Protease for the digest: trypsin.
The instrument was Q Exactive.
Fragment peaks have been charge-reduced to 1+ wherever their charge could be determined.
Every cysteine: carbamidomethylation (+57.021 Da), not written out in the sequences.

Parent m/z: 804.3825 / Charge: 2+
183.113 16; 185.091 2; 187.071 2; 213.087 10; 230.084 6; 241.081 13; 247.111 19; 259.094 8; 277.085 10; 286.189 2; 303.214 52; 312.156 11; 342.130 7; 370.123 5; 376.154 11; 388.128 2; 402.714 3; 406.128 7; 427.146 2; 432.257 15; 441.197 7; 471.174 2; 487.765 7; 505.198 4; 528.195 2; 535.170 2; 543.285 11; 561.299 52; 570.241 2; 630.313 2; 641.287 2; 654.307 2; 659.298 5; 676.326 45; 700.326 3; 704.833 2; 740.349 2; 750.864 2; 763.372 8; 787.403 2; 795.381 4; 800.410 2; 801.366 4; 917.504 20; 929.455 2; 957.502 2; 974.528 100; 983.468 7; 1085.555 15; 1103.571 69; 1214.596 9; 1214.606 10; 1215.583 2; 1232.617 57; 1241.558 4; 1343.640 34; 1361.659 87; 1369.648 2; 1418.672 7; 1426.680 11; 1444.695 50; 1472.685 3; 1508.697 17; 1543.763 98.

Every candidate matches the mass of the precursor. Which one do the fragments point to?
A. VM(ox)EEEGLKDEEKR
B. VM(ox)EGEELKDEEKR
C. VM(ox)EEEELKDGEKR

A
For the b and y ions, the match counts are 15 for A, 11 for B and 11 for C.

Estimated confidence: confident
Ion assignments: 303.214 [y2], 432.257 [y3], 561.299 [y4], 676.326 [y5], 402.714 [y6++], 917.504 [y7], 974.528 [y8], 487.765 [y8++], 1103.571 [y9], 1232.617 [y10], 1361.659 [y11], 1508.697 [y12], 247.111 [b2], 376.154 [b3], 505.198 [b4], 286.189 [y2-NH3], 543.285 [y4-H2O], 659.298 [y5-NH3], 787.403 [y6-NH3], 957.502 [y8-NH3], 1085.555 [y9-H2O], 1214.606 [y10-H2O], 1215.583 [y10-NH3], 1343.640 [y11-H2O], 1444.695 [y12-CH4SO], 183.113 [b2-CH4SO], 312.156 [b3-CH4SO], 441.197 [b4-CH4SO], 570.241 [b5-CH4SO], 740.349 [b7-CH4SO], 983.468 [b9-CH4SO], 1241.558 [b11-CH4SO], 1369.648 [b12-CH4SO], 795.381 [p-H2O++], 187.071 [int(EG)], 241.081 [int(EE-H2O)], 259.094 [int(EE)], 277.085 [int(M(ox)E)], 406.128 [int(M(ox)EE)], 535.170 [int(M(ox)EEE)]